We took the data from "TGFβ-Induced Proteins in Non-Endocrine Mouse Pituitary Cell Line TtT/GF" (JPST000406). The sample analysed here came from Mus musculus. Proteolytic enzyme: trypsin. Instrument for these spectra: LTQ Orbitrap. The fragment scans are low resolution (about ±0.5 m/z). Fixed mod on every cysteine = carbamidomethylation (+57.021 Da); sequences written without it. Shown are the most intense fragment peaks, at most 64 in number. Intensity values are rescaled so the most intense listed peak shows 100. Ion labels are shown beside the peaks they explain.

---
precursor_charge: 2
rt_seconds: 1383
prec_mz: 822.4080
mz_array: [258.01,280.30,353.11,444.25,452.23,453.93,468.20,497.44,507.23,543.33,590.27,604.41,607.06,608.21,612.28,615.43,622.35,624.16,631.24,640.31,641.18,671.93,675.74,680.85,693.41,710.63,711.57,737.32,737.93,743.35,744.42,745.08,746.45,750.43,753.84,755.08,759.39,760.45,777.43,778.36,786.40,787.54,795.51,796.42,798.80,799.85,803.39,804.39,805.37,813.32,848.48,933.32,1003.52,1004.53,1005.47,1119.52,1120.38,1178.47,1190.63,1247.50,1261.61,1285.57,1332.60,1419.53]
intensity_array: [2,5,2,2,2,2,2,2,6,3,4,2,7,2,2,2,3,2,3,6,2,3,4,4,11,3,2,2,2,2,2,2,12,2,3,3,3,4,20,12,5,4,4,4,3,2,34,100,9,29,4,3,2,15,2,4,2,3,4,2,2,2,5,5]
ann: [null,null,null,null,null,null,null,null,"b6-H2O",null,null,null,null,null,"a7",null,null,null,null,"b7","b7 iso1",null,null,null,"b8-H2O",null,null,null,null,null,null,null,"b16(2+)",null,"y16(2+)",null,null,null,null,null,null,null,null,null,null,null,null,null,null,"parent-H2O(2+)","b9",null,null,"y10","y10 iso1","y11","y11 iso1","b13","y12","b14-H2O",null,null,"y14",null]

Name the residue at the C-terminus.
Lysine (K).

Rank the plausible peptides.
1. HSSAAADAHGEGSSLLK(+6) [99%]

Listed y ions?
y10, y11, y12, y14 and y16.